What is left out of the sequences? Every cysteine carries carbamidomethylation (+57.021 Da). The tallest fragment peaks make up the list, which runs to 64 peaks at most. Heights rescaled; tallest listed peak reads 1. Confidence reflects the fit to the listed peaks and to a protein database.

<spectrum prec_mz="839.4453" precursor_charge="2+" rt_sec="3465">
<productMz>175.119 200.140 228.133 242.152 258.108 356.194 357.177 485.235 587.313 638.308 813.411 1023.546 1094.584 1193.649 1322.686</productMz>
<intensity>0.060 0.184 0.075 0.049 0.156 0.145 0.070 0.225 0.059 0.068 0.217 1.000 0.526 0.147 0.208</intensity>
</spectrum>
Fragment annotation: 1023.546 -> y9; 1094.584 -> y10; 485.235 -> b4; 813.411 -> y7; 1322.686 -> y12; 200.140 -> a2; 258.108 -> internal QE; 1193.649 -> y11; 356.194 -> b3; 228.133 -> b2; 357.177 -> internal QEV; 638.308 -> b6-NH3; 175.119 -> y1; 587.313 -> y5
Best candidate: NLQEVAPLPESPVER
ID confidence: 99%
Mods: none
Theoretical neutral mass: 1676.8733 Da
Mass error: +1.6 ppm
Explained intensity: 98%
Bonds covered: 8 of 14
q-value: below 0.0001
Neutral mass: 1676.876 Da
Residues the ladder does not order: N1-L2, P7-L8, P9-E10, S11-E14

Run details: The origin of the sample is Microbacterium sp. Enzymatic digestion was performed using trypsin. Source instrument: Q Exactive HF.